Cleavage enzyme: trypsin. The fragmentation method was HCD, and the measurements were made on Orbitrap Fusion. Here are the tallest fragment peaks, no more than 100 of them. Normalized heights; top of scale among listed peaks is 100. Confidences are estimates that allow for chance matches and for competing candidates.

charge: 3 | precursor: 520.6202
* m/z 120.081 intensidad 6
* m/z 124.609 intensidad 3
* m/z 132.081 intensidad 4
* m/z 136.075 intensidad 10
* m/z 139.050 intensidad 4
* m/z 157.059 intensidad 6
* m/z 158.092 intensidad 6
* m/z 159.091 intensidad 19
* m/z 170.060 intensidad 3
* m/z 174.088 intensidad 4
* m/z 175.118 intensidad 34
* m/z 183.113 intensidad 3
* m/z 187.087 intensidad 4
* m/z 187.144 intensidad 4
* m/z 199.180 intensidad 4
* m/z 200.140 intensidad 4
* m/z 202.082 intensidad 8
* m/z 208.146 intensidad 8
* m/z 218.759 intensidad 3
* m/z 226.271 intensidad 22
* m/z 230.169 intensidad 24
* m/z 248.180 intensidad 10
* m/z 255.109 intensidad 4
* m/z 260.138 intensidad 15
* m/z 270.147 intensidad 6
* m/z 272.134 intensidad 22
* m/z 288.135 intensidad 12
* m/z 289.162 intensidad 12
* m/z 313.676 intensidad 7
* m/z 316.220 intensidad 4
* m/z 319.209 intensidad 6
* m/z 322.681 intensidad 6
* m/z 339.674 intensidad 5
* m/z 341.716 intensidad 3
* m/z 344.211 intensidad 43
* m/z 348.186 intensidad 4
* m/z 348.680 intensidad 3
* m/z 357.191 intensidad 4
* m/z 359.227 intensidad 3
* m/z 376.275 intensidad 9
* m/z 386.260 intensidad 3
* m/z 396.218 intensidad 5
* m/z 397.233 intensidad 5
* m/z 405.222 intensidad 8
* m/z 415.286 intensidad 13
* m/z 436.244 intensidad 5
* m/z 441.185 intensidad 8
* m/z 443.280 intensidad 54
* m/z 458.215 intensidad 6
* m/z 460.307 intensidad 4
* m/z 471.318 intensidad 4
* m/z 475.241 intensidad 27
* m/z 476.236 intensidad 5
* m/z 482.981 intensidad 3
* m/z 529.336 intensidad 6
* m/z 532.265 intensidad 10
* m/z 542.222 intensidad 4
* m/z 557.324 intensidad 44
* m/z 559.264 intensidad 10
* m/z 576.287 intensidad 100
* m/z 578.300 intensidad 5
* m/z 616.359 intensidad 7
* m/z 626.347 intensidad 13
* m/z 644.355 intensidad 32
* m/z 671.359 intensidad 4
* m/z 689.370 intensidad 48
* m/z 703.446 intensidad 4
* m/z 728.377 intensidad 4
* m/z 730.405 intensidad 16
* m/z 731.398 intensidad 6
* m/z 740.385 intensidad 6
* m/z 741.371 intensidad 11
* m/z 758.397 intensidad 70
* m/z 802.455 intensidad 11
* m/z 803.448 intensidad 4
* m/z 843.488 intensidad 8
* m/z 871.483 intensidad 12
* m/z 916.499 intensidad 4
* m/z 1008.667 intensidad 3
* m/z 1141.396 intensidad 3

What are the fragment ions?
- 175.118: y1
- 289.162: y2
- 475.241: y3
- 576.287: y4
- 689.370: y5
- 802.455: y6
- 916.499: y7
- 344.211: b1
- 443.280: b2
- 557.324: b3
- 644.355: b4
- 758.397: b5
- 871.483: b6
- 158.092: y1-NH3
- 272.134: y2-NH3
- 458.215: y3-NH3
- 559.264: y4-NH3
- 671.359: y5-H2O
- 626.347: b4-H2O
- 740.385: b5-H2O
- 741.371: b5-NH3
- 316.220: a1
- 415.286: a2
- 616.359: a4
- 730.405: a5
- 843.488: a6
- 174.088: int. NS-CO
- 202.082: int. NS
- 260.138: int. TW-CO
- 288.135: int. TW
- 159.091: W immonium
- 230.169: whole tag

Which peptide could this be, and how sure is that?
1. [+229.1629]-NVNSNLITWNR (0.99)

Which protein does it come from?
Pachytene checkpoint protein 2 homolog (TRIP13, Q15645), residues 163 to 173.